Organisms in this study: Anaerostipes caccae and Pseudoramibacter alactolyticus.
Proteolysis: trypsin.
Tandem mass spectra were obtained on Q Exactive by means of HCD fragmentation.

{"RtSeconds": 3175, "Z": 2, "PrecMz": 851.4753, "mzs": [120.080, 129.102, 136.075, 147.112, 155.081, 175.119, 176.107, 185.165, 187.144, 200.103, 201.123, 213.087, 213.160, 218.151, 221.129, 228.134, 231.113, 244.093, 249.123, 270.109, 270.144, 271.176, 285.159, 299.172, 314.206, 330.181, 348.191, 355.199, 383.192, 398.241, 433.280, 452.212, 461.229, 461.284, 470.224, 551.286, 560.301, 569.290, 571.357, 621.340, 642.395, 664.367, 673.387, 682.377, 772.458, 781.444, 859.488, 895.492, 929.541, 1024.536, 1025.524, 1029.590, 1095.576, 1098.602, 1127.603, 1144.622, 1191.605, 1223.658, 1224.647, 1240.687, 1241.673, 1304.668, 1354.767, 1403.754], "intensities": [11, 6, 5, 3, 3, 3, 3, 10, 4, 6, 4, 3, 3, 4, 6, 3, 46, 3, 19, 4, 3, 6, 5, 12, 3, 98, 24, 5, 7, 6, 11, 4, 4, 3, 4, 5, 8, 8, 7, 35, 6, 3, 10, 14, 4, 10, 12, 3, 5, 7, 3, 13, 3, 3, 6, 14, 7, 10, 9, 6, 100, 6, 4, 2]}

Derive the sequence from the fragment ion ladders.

Precursor m/z = 851.4753, charge = 2+, neutral mass = 1700.936 Da.

The y ladder begins at 19.018 (water plus a proton) and is read from the C-terminus:
y1 147.112: +128.094 = K
y2 218.151: +71.039 = A
y4 461.229: +243.078 = possibly D + Q, or E + N (order not shown)
y5 560.301: +99.072 = V
y6 673.387: +113.086 = L/I
y7 772.458: +99.071 = V
y8 859.488: +87.030 = S
y10 1029.590: +170.102 = possibly A + V, or G + L/I (order not shown)
y11 1144.622: +115.032 = maybe D
y12 1241.673: +97.051 = P
y13 1354.767: +113.094 = L/I
Last y -> MH+ (whole peptide): 347.18 = a gap, not read here

b series, N-terminal residue first, counted from a proton (1.007):
b2 249.123: +248.116 = possibly F + T (order not shown)
b3 348.191: +99.068 = V

Reading, N- to C-terminus: [gap 248.116]VLP[gap 115.032][gap 170.102]SVLV[gap 243.078]AK (unresolved stretches are given as masses). Mass does not tell L from I, so L stands for either.

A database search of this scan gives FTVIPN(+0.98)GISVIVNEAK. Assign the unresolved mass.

FT weighs 248.116, for the gap of 248.116.
N(+0.98) weighs 115.027, for the gap of 115.032.
GI weighs 170.106, for the gap of 170.102.
NE weighs 243.086, for the gap of 243.078.
Calculated mass 1700.935 Da; observed 1700.936 Da.

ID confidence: very strong, 99%
Annotation: y1 147.112 | y2 218.151 | y4 461.229 | y5 560.301 | y6 673.387 | y7 772.458 | y8 859.488 | y10 1029.590 | y11 1144.622 | y12 1241.673 | y12++ 621.340 | y13 1354.767 | b2 249.123 | b3 348.191 | y1-H2O 129.102 | y2-NH3 201.123 | y11-NH3 1127.603 | y12-H2O 1223.658 | y12-NH3 1224.647 | b2-H2O 231.113 | b3-H2O 330.181 | a2 221.129 | internal VI-CO 185.165 | internal PN(+0.98) 213.087 | internal VI 213.160 | internal NE 244.093 | internal PN(+0.98)G 270.109 | internal TVI 314.206 | internal IPN(+0.98)G 383.192 | internal PN(+0.98)GIS 470.224 | internal PN(+0.98)GISV 569.290 | Imm-F 120.080